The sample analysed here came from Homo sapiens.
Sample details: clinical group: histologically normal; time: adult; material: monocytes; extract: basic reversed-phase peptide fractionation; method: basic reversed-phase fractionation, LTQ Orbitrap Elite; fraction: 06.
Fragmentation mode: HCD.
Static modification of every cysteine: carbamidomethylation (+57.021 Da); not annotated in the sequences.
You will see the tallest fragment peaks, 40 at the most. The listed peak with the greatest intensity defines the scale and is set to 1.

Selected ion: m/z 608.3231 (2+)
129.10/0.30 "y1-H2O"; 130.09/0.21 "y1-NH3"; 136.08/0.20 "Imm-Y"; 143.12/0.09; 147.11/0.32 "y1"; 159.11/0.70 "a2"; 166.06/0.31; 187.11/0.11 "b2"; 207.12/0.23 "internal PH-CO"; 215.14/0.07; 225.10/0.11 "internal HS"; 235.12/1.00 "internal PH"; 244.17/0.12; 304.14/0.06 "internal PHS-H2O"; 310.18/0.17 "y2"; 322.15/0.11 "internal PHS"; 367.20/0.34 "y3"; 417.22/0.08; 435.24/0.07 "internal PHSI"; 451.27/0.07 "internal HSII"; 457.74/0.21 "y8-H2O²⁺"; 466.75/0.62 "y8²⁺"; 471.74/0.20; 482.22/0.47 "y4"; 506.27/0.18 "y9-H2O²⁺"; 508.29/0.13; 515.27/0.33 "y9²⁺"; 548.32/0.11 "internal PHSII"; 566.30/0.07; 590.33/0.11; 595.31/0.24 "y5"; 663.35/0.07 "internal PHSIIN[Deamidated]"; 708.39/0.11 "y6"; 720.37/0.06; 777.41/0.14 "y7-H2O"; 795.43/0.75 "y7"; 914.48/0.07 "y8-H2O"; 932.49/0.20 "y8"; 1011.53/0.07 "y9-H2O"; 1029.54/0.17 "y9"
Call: SVPHSIIN[Deamidated]GYK
Certainty: high, 99%
Modifications: deamidation on N8 | Monoisotopic mass: 1214.6295 Da | Precursor mass error: +1.7 ppm | Share of listed intensity explained: 86% | Bonds covered: 9 of 10 | Precursor neutral mass: 1214.632 Da | Stretches of unproven order: S1-V2